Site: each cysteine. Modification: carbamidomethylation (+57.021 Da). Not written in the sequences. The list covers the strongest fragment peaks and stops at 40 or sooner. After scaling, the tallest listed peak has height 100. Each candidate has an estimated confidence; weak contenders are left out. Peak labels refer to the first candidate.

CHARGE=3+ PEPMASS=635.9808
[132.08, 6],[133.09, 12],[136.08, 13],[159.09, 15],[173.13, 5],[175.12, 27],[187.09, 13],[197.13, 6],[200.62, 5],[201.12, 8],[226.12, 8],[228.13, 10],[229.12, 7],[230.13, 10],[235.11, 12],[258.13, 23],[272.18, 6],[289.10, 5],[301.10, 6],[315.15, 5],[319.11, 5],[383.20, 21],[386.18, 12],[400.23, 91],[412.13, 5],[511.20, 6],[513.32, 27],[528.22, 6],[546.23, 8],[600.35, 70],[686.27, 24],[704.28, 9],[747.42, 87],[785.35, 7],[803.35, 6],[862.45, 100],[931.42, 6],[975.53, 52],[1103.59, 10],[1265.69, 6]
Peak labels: {"159.09": "imm(W)", "173.13": "TV-CO internal", "175.12": "y1", "200.62": "y3^2", "201.12": "TV internal", "226.12": "PQ internal", "228.13": "VQ internal", "229.12": "LD internal", "230.13": "a2", "235.11": "FS internal", "258.13": "b2", "289.10": "QC internal", "301.10": "CGT-H2O internal", "315.15": "WQ internal", "319.11": "CGT internal", "383.20": "y3-NH3", "386.18": "b3", "400.23": "y3", "513.32": "y4", "600.35": "y5", "686.27": "b6-H2O", "704.28": "b6", "747.42": "y6", "785.35": "b7-H2O", "803.35": "b7", "862.45": "y7", "931.42": "b8", "975.53": "y8", "1103.59": "y9"}
Ranking:
1. AWQCGTVQLDFSLPQR (99%)
PTMs: only the fixed ones
Intensity explained: 89%
Order not fixed by the main ion series: A1-W2, C4-T6, P14-Q15

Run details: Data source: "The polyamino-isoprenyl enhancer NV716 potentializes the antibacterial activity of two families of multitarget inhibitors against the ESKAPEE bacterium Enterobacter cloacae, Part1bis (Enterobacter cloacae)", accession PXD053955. The sample under study is from Enterobacter cloacae. The sample: strain: ATCC 23355; material: cell lysate; extract: streptavidin enrichment of click-labelled proteins. Enzyme used for proteolysis: trypsin. For these measurements the instrument was Q Exactive Plus. These are deconvoluted peaks, so an ion of higher charge, the precursor included, can appear at its 1+ m/z.